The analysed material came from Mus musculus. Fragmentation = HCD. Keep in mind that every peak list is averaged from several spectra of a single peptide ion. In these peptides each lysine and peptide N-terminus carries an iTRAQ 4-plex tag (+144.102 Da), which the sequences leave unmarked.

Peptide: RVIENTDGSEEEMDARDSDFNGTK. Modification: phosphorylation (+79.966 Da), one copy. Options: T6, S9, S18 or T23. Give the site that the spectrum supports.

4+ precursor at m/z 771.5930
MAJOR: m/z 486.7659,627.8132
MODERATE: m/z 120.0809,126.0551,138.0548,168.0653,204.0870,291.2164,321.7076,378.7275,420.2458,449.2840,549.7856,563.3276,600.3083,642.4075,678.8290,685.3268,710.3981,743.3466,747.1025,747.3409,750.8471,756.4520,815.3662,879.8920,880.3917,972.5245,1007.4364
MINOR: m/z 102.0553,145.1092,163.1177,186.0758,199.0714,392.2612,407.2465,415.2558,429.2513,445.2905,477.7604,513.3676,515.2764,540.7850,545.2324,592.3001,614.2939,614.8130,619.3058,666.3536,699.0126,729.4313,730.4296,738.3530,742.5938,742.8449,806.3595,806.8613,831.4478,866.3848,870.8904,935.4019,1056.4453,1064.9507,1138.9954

What is seen for b_6^2+ at 429.2513, b_7^2+ at 486.7659 and b_7 at 972.5245 fits S9 and does not fit T6. Take y_10^2+ at 627.8132, y_12^2+ at 750.8471 and y_13^2+ at 815.3662: this evidence fits S9 and not S18. Placement on S9 fits y_3 at 449.2840, y_10^2+ at 627.8132 and y_13^2+ at 815.3662; placement on T23 does not. Site: S9. Peptide: RVIENTDGS(ph)EEEMDARDSDFNGTK.

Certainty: 99%
Explained peaks:
  291.2164 y_1
  392.2612 y_2
  449.2840 y_3
  563.3276 y_4
  710.3981 y_5
  592.3001 y_9^2+
  627.8132 y_10^2+
  685.3268 y_11^2+
  750.8471 y_12^2+
  815.3662 y_13^2+
  879.8920 y_14^2+
  513.3676 b_3
  642.4075 b_4
  321.7076 b_4^2+
  756.4520 b_5
  378.7275 b_5^2+
  429.2513 b_6^2+
  972.5245 b_7
  486.7659 b_7^2+
  515.2764 b_8^2+
  619.3058 y_10-NH3^2+
  806.3595 y_13-H2O^2+
  806.8613 y_13-NH3^2+
  870.8904 y_14-H2O^2+
  935.4019 y_15-H2O^2+
  1007.4364 y_17-H3PO4^2+
  1064.9507 y_18-H3PO4^2+
  420.2458 b_6-H2O^2+
  477.7604 b_7-H2O^2+
  549.7856 b_9-H3PO4^2+
  678.8290 b_11-H3PO4^2+
  743.3466 b_12-H3PO4^2+
  866.3848 b_14-H3PO4^2+
  747.1025 parent-H3PO4^4+
  102.0553 Imm-E
  120.0809 Imm-F
  145.1092 intact tag
  747.3409 parent-H3PO4^4+ iso1
  880.3917 y_14^2+ iso1